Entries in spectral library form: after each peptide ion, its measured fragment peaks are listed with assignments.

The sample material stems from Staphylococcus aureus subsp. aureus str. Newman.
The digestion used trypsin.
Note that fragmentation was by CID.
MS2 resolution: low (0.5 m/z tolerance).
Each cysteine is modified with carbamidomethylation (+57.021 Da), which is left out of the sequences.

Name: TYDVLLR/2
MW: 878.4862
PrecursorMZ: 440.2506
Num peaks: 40
136.14 1
175.11 1 y1
187.22 1
193.08 1
215.11 1
237.13 40 a2
265.08 20 b2
283.15 8
284.22 2
288.23 5 y2
310.48 2
311.19 7
380.19 9 b3
389.81 1
401.33 11 y3
422.34 3
424.27 2
431.13 12 precursor-H2O(2+)
451.35 2 a4
456.38 4
474.22 1
479.21 4 b4
490.55 17
494.70 3
500.41 10 y4
510.54 3
548.48 1
551.32 1
568.61 1
569.43 15
574.51 1
592.33 2 b5
596.44 1
615.49 100 y5
664.42 4
665.41 2
687.60 1
705.44 1 b6
732.46 1
778.57 2 y6
Estimated confidence: almost certain, 99%

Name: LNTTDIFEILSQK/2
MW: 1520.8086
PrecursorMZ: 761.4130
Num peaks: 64
362.28 43 y3
475.38 25 y4
527.33 7 b5-H2O
528.43 5
545.37 9 b5
588.50 17 y5
620.95 7
622.58 6
630.07 13
632.08 6
639.02 42
640.42 25 b6-H2O
641.35 12 b6-H2O iso1
647.80 8
658.56 15 b6
691.51 6
696.00 14 y12-H2O(2+)
709.67 6
717.49 30 y6
718.55 6 y6 iso1
721.56 7
723.69 6
725.79 8
730.60 18
733.30 6
734.72 17
739.69 20
743.67 88
745.64 8
749.40 15
750.20 9
752.62 46 precursor-H2O(2+)
778.45 5
781.05 5
787.28 16
788.44 9
790.03 7
809.92 8
817.69 12
825.60 19
848.82 7
855.02 22
855.76 14
864.55 100 y7
882.19 7
901.17 6
911.76 33
916.63 6 b8-H2O
917.56 8 b8-NH3
934.72 9
946.36 13
977.76 36 y8
1018.61 26
1029.11 8
1029.80 11
1030.78 10
1047.72 15 b9
1088.42 6
1092.81 44 y9
1142.82 22 b10-H2O
1143.74 14
1160.72 32 b10
1193.76 28 y10
1294.85 42 y11
Estimated confidence: almost certain, 99%